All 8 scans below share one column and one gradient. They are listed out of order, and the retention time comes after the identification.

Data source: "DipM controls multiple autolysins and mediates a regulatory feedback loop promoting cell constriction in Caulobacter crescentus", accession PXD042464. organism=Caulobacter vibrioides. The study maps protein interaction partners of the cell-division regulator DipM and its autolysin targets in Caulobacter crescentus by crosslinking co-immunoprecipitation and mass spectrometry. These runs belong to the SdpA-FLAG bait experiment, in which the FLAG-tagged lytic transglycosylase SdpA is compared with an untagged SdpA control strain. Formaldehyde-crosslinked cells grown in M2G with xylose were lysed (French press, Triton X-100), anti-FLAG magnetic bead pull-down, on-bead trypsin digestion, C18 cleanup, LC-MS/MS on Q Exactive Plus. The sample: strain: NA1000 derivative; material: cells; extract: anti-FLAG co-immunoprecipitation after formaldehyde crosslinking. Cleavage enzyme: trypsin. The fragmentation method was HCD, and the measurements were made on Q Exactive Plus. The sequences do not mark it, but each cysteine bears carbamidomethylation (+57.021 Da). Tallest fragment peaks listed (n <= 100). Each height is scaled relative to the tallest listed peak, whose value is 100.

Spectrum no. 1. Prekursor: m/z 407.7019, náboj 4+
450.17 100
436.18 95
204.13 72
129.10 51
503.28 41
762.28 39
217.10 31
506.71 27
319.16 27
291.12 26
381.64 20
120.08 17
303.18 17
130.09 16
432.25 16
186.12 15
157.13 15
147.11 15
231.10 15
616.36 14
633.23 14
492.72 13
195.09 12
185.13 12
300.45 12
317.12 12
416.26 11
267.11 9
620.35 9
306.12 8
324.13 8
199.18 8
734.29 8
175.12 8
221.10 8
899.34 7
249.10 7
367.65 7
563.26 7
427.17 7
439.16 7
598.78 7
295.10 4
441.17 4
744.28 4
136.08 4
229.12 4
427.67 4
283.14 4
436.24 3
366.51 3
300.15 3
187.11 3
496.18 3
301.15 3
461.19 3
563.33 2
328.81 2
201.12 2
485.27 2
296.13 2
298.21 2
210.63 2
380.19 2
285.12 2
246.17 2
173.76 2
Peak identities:
147.11 y1 +K
204.13 y2 +G
319.16 y3 +D
432.25 y4 +L
503.28 y5 +A
616.36 y6 +I
195.09 b2 +HG
324.13 b3 +E
461.19 b4 +H
231.10 b4++
633.23 b6 +GD
317.12 b6++
762.28 b7 +E
381.64 b7++
899.34 b8 +H
450.17 b8++
300.45 b8+++
506.71 b9++ +L
563.26 b10++ +I
598.78 b11++ +A
129.10 y1-H2O
130.09 y1-NH3
186.12 y2-H2O
187.11 y2-NH3
301.15 y3-H2O
485.27 y5-H2O
306.12 b3-H2O
744.28 b7-H2O
441.17 b8-H2O++
296.13 a3
734.29 a7
157.13 int IA-CO
185.13 int IA
201.12 int LD-CO
229.12 int LD
249.10 int EH-H2O
267.11 int EH
298.21 int LIA
300.15 int ALD
439.16 int EHGD
Likeliest peptide: HGEHGDEHLIALDGK
Confidence in the match: almost certain, 99%
Other contenders: none
RT: 17.6 min

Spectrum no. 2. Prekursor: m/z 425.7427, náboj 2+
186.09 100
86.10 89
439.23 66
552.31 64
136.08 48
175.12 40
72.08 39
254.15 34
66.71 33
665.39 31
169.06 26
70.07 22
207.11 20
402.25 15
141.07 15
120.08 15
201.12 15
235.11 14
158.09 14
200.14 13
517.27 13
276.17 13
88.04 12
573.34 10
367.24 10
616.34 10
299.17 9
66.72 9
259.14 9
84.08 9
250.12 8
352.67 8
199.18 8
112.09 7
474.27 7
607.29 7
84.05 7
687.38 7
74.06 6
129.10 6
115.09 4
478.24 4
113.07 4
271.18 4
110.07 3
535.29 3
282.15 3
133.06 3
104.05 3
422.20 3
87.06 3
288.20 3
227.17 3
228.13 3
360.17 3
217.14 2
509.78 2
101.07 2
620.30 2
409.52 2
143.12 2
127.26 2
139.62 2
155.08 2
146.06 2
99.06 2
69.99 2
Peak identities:
175.12 y1 +R
276.17 y2 +T
439.23 y3 +Y
552.31 y4 +L
665.39 y5 +I
186.09 b2 +AN
299.17 b3 +I
259.14 y2-NH3
422.20 y3-NH3
535.29 y4-NH3
169.06 b2-NH3
282.15 b3-NH3
158.09 a2
271.18 a3
199.18 int IL-CO
200.14 int NI-CO
227.17 int IL
228.13 int NI
74.06 immonium T
86.10 immonium L/I
87.06 immonium N
112.09 immonium R-NH3
136.08 immonium Y
Likeliest peptide: ANILYTR
Confidence in the match: almost certain, 99%
Other contenders: none
Probably mixed in: YAVDGLGR (2+), giving b2 235.11, y4 402.25, y5 517.27, y6 616.34, y7 687.38
RT: 22.2 min

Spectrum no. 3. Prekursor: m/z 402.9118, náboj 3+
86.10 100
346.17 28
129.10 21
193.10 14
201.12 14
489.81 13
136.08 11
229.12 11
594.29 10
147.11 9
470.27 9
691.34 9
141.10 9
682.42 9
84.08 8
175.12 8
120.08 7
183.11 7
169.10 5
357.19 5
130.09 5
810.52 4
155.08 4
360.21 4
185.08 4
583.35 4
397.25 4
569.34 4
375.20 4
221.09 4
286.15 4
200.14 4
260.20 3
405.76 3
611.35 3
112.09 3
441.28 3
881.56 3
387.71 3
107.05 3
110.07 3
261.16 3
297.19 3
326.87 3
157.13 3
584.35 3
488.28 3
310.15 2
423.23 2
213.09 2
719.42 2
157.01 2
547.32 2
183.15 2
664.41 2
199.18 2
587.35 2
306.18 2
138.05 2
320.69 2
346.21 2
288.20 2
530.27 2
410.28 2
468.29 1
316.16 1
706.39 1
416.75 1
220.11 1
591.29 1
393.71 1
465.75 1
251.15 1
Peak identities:
147.11 y1 +K
260.20 y2 +I
397.25 y3 +H
468.29 y4 +A
569.34 y5 +T
682.42 y6 +L
810.52 y7 +K
405.76 y7++
881.56 y8 +A
441.28 y8++
489.81 y9++ +P
326.87 y9+++
547.32 y10++ +D
229.12 b2 +ID
129.10 y1-H2O
130.09 y1-NH3
664.41 y6-H2O
465.75 b9-NH3++
201.12 a2
141.10 int PA-CO
169.10 int PA
200.14 int AK
213.09 int DP
251.15 int HI
297.19 int PAK
310.15 int TAH
410.28 int PAKL
423.23 int LTAH
84.08 immonium K-NH3
86.10 immonium L/I
110.07 immonium H
Likeliest peptide: IDPAKLTAHIK
Confidence in the match: almost certain, 99%
Other contenders: none
RT: 23.5 min

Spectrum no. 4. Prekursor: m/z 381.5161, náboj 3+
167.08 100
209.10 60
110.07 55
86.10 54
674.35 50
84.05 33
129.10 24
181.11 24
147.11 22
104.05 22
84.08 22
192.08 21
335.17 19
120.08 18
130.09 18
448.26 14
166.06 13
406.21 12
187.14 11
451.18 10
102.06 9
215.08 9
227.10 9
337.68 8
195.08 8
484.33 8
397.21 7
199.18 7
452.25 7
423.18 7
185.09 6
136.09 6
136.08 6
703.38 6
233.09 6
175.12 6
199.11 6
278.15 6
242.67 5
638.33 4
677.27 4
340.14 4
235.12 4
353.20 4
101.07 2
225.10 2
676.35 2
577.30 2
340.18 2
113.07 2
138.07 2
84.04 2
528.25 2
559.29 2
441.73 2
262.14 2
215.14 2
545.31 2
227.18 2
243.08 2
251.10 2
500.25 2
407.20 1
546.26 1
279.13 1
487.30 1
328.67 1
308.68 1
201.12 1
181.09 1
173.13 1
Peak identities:
147.11 y1 +K
278.15 y2 +M
335.17 y3 +G
448.26 y4 +L
577.30 y5 +E
674.35 y6 +P
337.68 y6++
406.21 y7++ +H
441.73 y8++ +A
129.10 y1-H2O
130.09 y1-NH3
559.29 y5-H2O
328.67 y6-H2O++
397.21 y7-H2O++
243.08 b2-H2O
451.18 b4-H2O
677.27 b6-H2O
102.06 a1
233.09 a2
181.11 int AH-CO
199.11 int PE-CO
209.10 int AH
227.10 int PE
235.12 int HP
340.14 int MAH
340.18 int PEL
528.25 int PELGM
84.05 immonium E-H2O
84.08 immonium K-NH3
86.10 immonium L/I
104.05 immonium M
110.07 immonium H
Likeliest peptide: EMAHPELGMK
Confidence in the match: almost certain, 99%
Other contenders: none
RT: 19.7 min

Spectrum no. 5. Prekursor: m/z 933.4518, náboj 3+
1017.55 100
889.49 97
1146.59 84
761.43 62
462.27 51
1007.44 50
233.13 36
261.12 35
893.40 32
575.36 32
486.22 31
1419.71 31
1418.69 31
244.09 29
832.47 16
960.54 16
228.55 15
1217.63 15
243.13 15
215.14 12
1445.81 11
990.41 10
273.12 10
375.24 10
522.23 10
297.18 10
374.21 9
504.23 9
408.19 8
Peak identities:
375.24 y3 +TVR
462.27 y4 +S
575.36 y5 +L
761.43 y6 +W
832.47 y7 +A
889.49 y8 +G
960.54 y9 +A
1017.55 y10 +G
1146.59 y11 +E
1217.63 y12 +A
1418.69 y14 +SN
243.13 b2 +LE
486.22 b4 +QD
893.40 b7 +PYF
1007.44 b8 +N
215.14 a2
233.13 int PY-CO
244.09 int QD
261.12 int PY
273.12 int SNA
374.21 int PYL
408.19 int PYF
522.23 int PYFN
Likeliest peptide: LEQDPYFNPYLSNAEGAGAWLSTVR
Confidence in the match: almost certain, 99%
Other contenders: none
RT: 68.5 min

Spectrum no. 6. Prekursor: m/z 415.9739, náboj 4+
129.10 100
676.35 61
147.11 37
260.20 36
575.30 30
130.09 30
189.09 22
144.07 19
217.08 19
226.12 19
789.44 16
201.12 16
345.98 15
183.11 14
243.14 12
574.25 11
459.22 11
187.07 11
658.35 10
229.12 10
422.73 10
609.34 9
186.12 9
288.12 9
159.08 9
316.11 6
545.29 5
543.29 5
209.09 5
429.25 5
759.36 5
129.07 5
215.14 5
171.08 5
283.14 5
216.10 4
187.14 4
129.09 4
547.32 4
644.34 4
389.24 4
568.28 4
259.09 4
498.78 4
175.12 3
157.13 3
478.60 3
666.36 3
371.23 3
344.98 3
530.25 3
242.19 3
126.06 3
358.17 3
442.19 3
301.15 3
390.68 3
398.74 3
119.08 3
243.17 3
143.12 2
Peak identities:
147.11 y1 +K
260.20 y2 +L
389.24 y3 +E
575.30 y5 +GE
676.35 y6 +T
789.44 y7 +I
545.29 y10++ +DGK
609.34 y11++ +K
666.36 y12++ +N
229.12 b2 +LD
129.10 y1-H2O
130.09 y1-NH3
242.19 y2-H2O
243.17 y2-NH3
371.23 y3-H2O
201.12 a2
159.08 int TG
186.12 int GK
187.07 int GE
187.14 int IT-CO
189.09 int DT-CO
215.14 int IT
216.10 int TN
217.08 int DT
243.14 int NK
259.09 int EE
288.12 int TGE
301.15 int KDG
316.11 int GEE
429.25 int KDGK
459.22 int DTNK
Likeliest peptide: LDTNKDGKITGEELK
Confidence in the match: almost certain, 99%
Other contenders: none
RT: 15.0 min

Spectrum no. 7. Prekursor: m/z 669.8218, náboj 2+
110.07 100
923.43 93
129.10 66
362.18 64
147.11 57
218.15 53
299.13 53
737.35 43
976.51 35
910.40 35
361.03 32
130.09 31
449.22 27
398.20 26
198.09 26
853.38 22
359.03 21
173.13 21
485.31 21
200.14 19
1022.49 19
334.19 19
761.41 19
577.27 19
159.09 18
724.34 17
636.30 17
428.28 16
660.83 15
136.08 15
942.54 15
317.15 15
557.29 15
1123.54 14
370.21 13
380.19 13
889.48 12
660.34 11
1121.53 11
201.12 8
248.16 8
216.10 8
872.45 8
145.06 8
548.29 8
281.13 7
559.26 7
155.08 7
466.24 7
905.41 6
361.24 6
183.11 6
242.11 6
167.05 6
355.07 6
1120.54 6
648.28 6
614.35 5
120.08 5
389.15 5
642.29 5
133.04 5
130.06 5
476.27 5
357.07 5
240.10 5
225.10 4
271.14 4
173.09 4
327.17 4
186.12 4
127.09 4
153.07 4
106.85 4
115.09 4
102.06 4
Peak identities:
147.11 y1 +K
248.16 y2 +T
361.24 y3 +L
476.27 y4 +D
636.30 y5 +C
737.35 y6 +T
923.43 y7 +W
1022.49 y8 +V
1123.54 y9 +T
145.06 b2 +GS
216.10 b3 +A
317.15 b4 +T
129.10 y1-H2O
130.09 y1-NH3
905.41 y7-H2O
198.09 b3-H2O
299.13 b4-H2O
398.20 b5-H2O
389.15 int CDL
133.04 immonium C(cam)
159.09 immonium W
Likeliest peptide: GSATVWTCDLTK
Confidence in the match: almost certain, 99%
Other contenders: none
RT: 34.8 min

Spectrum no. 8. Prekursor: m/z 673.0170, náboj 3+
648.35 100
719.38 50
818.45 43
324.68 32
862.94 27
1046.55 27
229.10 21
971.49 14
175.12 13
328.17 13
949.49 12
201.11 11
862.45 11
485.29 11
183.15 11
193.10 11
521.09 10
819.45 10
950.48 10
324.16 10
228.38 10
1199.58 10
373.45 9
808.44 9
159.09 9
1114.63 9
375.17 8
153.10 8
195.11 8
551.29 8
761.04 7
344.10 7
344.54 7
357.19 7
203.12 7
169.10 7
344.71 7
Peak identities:
175.12 y1 +R
551.29 y5
648.35 y6 +P
324.68 y6++
719.38 y7 +A
818.45 y8 +V
949.49 y9 +M
1046.55 y10 +P
485.29 b4
808.44 b7 +PPE
971.49 b8 +Y
1199.58 b10 +PM
169.10 int AP
195.11 int PP
201.11 int PM-CO
229.10 int PM
324.16 int PPE
328.17 int PMV
357.19 int WGL
159.09 immonium W
Likeliest peptide: KWGLPPEYPMVAPAYAAR
Confidence in the match: almost certain, 99%
Other contenders: none
RT: 51.0 min